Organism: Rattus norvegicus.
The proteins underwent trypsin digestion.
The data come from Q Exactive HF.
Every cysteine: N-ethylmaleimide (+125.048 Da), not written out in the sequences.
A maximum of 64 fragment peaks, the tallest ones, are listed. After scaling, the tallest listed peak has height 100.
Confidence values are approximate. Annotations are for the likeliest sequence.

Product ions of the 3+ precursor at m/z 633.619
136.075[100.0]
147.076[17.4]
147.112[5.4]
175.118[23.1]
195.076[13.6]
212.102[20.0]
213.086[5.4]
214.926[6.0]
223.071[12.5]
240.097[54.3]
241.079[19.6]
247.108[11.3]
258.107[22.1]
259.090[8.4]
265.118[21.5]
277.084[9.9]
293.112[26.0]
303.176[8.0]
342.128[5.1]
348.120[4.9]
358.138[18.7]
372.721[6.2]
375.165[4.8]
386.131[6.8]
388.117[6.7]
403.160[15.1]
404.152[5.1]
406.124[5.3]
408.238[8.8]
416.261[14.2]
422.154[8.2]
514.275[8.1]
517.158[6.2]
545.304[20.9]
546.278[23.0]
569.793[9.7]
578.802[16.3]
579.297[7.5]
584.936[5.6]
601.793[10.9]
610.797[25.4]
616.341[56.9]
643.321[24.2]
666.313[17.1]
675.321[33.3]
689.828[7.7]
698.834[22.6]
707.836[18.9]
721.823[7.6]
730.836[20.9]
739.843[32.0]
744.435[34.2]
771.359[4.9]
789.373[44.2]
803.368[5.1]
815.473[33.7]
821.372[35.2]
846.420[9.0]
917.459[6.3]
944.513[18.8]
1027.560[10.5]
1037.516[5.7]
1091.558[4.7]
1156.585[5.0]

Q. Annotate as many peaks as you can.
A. 175.118 [y1], 303.176 [y2], 416.261 [y3], 545.304 [y4], 616.341 [y5], 744.435 [y6], 372.721 [y6^2], 815.473 [y7], 408.238 [y7^2], 944.513 [y8], 1091.558 [y9], 546.278 [y9^2], 610.797 [y10^2], 675.321 [y11^2], 739.843 [y12^2], 821.372 [y13^2], 258.107 [b2], 514.275 [y9-CH4SO^2], 1156.585 [y10-CH4SO], 578.802 [y10-CH4SO^2], 601.793 [y10-H2O^2], 643.321 [y11-CH4SO^2], 666.313 [y11-H2O^2], 730.836 [y12-H2O^2], 789.373 [y13-CH4SO^2], 240.097 [b2-H2O], 241.079 [b2-NH3], 403.160 [b3-H2O], 259.090 [EE internal], 265.118 [YE-CO internal], 277.084 [EM[Oxidation] internal], 293.112 [YE internal], 348.120 [M[Oxidation]EA internal], 388.117 [EEM[Oxidation]-H2O internal], 406.124 [EEM[Oxidation] internal], 422.154 [YEE internal], 136.075 [imm(Y)]

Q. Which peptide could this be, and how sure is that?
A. EQYEEEM[Oxidation]EAKAELQR
Posterior probability: 0.99

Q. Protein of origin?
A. Myosin-6 (Myh6, P02563), residues 1346 to 1360 (not unique: other genes encoding it, 1).